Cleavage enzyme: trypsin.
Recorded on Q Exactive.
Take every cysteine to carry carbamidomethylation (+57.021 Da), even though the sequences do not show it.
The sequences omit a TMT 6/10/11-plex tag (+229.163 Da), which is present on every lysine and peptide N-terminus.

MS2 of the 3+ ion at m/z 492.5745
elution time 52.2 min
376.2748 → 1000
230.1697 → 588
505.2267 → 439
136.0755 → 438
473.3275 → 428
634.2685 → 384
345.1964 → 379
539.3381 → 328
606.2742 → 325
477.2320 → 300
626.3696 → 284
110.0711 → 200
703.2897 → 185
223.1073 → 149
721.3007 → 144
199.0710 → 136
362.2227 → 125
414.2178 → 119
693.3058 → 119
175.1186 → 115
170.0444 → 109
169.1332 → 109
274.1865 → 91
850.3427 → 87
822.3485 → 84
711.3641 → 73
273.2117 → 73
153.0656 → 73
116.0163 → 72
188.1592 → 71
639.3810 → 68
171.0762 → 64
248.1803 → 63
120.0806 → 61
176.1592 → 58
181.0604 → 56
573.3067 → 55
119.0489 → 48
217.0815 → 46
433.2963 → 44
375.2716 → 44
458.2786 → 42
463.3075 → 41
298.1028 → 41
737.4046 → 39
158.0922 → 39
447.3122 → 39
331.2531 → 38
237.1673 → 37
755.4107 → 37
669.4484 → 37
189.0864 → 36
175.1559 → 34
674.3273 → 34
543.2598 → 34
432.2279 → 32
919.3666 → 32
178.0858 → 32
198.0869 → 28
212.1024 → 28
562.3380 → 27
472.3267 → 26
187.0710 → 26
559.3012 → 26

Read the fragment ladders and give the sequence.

The precursor ion (m/z 492.5745, charge 3+) has a neutral mass of 1474.702 Da.

y ladder, read from the C-terminal end, beginning with water plus a proton (19.018):
y1 376.2748: +357.2570 = K(+229.16)
y2 539.3381: +163.0633 = Y
y3 626.3696: +87.0315 = S
y4 755.4107: +129.0411 = E
From: last y ion; to: whole peptide (MH+); difference: 720.30 = a gap of unknown composition

The b series goes from the N-terminus, and its starting value is a proton (1.007):
b1 345.1964: +344.1891 = D with the terminal +229.16
b2 505.2267: +160.0303 = C(+57.02)
b3 634.2685: +129.0418 = E
b4 721.3007: +87.0322 = S
b5 850.3427: +129.0420 = E
End of the b ladder to MH+ - H2O: 607.36 = a gap of unknown composition

For the matched peptide, DCESESYK, the calculated mass is 1474.702 Da.

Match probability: 0.99
Matched peaks: 376.2748 (y1), 230.1697 (cleaved tag), 505.2267 (b2), 136.0755 (Y immonium), 634.2685 (b3), 345.1964 (b1), 539.3381 (y2), 606.2742 (a3), 477.2320 (a2), 626.3696 (y3), 703.2897 (b4-H2O), 721.3007 (b4), 199.0710 (internal-ES-H2O), 693.3058 (a4), 850.3427 (b5), 822.3485 (a5), 217.0815 (internal-ES), 737.4046 (y4-H2O), 755.4107 (y4), 189.0864 (internal-ES-CO), 919.3666 (b6-H2O)